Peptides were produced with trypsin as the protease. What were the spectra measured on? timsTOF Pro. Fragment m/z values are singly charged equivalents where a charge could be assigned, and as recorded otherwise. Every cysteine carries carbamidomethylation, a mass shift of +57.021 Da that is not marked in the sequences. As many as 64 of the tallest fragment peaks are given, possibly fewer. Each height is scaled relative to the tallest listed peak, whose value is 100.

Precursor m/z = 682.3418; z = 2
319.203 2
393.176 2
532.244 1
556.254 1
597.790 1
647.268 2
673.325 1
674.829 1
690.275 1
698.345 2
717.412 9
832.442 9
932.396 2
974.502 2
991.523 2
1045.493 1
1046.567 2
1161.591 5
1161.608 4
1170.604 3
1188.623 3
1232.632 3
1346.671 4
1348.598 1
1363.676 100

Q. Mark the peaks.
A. 319.203 is y3; 532.244 is b4; 647.268 is b5; 673.325 is p-H2O++; 717.412 is y7; 832.442 is y8; 932.396 is b8; 1045.493 is b9; 1046.567 is y9; 1161.591 is y10; 1232.632 is y11; 1363.676 is p

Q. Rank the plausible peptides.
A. MADK[+86.0368]DGDLIATK, fairly confident

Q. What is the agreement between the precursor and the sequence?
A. The calculated m/z is 682.3423, so the error is -0.8 ppm.

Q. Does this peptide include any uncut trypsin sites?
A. No missed sites.

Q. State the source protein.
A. Calumenin (Calu, O35887), residues 162 to 173.

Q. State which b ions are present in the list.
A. b4, b5, b8 and b9.